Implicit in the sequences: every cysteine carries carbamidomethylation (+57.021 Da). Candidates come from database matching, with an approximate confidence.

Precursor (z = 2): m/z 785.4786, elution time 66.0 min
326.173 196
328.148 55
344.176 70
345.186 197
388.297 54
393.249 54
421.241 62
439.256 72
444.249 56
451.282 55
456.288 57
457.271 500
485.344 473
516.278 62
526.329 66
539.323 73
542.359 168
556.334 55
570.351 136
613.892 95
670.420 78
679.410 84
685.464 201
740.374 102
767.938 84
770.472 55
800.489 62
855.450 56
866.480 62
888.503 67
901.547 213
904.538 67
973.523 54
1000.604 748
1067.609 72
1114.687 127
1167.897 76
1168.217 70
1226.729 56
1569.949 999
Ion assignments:
- 326.173: b3-18
- 344.176: b3
- 388.297: y3
- 439.256: b4-18
- 457.271: b4
- 485.344: y4
- 542.359: a5
- 570.351: b5
- 613.892: y11^2
- 685.464: y6
- 770.472: b7
- 800.489: y7
- 901.547: y8
- 1000.604: y9
- 1067.609: b10-18
- 1569.949: precursor
Top candidate: LTELIVTDSIPLKK
Certainty: very strong
Competing matches: n/a
PTMs: none | Calculated monoisotopic mass: 1568.9389 Da | Cleavages seen: 8 of 13 | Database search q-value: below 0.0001 | From protein: ribose-phosphate diphosphokinase (SAMN05444388_101815, A0A1M6Q1E4) | Taxon: Flavobacterium johnsoniae

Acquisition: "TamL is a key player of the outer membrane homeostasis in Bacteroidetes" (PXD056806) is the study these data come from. This sample is of Flavobacterium johnsoniae origin. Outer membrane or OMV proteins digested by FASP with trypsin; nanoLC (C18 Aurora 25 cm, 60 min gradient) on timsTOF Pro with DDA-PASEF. Sample conditions: medium: CYE medium. The peptides result from digestion with trypsin. Instrument of acquisition: timsTOF Pro.